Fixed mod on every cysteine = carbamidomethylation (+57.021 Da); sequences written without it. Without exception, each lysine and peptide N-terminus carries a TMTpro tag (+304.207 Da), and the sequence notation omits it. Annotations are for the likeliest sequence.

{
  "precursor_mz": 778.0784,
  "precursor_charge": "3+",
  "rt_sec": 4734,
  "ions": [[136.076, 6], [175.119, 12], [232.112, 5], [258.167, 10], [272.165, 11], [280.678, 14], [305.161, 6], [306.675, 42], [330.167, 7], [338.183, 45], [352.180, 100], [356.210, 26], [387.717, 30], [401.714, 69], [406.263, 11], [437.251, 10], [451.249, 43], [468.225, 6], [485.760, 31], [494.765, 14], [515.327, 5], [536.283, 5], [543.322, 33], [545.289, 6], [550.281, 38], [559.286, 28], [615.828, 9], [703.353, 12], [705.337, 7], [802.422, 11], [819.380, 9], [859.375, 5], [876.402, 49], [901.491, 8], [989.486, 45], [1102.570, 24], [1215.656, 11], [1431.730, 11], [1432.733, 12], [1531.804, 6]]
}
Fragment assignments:
175.119: y1 +R
705.337: y5
819.380: y6 +N
876.402: y7 +G
989.486: y8 +I
1102.570: y9 +I
1215.656: y10 +L
1431.730: y12 +SE
406.263: b1 +T
543.322: b2 +H
272.165: b2++
703.353: b3 +C
352.180: b3++
802.422: b4 +V
401.714: b4++
901.491: b5 +V
451.249: b5++
494.765: b6++ +S
559.286: b7++ +E
615.828: b8++ +L
305.161: y2-NH3
468.225: y3-NH3
859.375: y7-NH3
485.760: b6-H2O++
550.281: b7-H2O++
515.327: a2
330.167: internal SEL
136.076: Imm-Y
1432.733: y12 iso1
Best candidate: THCVVSELIIGNGYYFR 99%
Intensity explained: 76%
Cleavages seen: 13 of 16
From protein: Myosin-binding protein C, cardiac-type (Mybpc3, O70468)
Location: 1118-1134
Taxon: Mus musculus
Observed mass: 2331.213 Da

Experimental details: The sample was prepared from Mus musculus. Recorded for this sample: material: heart. Digestion enzyme: trypsin. The spectra come from Orbitrap Fusion Lumos, and fragmentation was by HCD.